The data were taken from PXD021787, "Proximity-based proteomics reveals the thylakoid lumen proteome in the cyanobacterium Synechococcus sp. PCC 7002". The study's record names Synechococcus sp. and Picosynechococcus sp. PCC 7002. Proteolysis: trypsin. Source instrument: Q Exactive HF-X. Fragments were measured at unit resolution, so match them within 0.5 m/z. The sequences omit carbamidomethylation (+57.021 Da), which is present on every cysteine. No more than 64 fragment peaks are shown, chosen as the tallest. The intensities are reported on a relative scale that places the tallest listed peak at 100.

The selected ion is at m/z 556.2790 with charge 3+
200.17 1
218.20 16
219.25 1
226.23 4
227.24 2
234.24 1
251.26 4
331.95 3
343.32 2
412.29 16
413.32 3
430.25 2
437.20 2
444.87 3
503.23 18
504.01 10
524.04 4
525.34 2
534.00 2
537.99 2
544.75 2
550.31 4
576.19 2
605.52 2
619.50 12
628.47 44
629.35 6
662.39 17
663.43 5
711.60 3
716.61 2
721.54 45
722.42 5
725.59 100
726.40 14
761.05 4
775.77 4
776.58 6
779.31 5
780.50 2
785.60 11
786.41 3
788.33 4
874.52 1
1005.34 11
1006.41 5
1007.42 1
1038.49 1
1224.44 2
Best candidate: PKADIHPEWYPDAK
Certainty: 99%
Modified residues: none | Formula: C78H111N19O22 | Calculated monoisotopic mass: 1665.8151 Da | Cleavages seen: 10 of 13 | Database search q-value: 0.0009 | From protein: Large ribosomal subunit protein bL31 (rpmE, B1XJH9)
Fragment assignments: 218.20 = y2, 226.23 = b2, 331.95 = b6++, 412.29 = b4, 413.32 = b4 isotope, 430.25 = y4, 444.87 = b8++, 503.23 = y8++, 524.04 = y13+++, 525.34 = b5, 537.99 = b9++, 550.31 = parent-H2O+++, 619.50 = b10++ or y10-H2O++, 628.47 = y10++, 662.39 = b6, 663.43 = b6 isotope, 716.61 = b12-H2O++, 721.54 = y12++, 725.59 = b12++, 761.05 = b13++, 776.58 = y13-H2O++, 779.31 = y6, 780.50 = y6 isotope, 785.60 = y13++, 1005.34 = y8, 1006.41 = y8 isotope